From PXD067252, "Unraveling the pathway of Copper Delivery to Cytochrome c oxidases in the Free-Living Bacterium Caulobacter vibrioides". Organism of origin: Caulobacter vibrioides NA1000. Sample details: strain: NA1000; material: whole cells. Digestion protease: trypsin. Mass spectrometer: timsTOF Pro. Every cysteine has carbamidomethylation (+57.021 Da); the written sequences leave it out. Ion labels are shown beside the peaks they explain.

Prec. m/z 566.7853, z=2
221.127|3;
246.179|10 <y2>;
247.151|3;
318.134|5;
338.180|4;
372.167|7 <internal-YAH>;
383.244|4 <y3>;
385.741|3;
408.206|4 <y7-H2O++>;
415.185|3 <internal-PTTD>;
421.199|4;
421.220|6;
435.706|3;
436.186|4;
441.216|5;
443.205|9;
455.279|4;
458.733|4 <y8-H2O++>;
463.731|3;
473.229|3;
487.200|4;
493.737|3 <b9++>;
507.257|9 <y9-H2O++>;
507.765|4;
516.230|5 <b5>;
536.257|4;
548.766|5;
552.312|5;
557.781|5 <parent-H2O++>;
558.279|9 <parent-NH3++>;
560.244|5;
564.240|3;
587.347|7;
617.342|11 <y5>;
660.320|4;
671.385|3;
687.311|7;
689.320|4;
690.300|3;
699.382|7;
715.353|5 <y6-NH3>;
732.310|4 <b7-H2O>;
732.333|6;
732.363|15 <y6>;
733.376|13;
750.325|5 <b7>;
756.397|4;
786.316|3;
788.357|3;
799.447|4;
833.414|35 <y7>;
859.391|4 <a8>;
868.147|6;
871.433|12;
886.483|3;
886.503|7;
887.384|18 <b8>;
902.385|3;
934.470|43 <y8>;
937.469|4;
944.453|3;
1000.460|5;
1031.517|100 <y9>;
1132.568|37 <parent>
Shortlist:
1. TPTTDYAHVK (high, 99%)
PTMs: none | Chemical formula: C50H77N13O17 | Calculated mass: 1131.5560 Da | Precursor error: +0.0 ppm | Matched intensity: 63% | Cleavages seen: 8 of 9 | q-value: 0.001 | From protein: Multifunctional fatty acid oxidation complex subunit alpha FadJ (CCNA_00074, A0A0H3C4F3) | Location: 392-401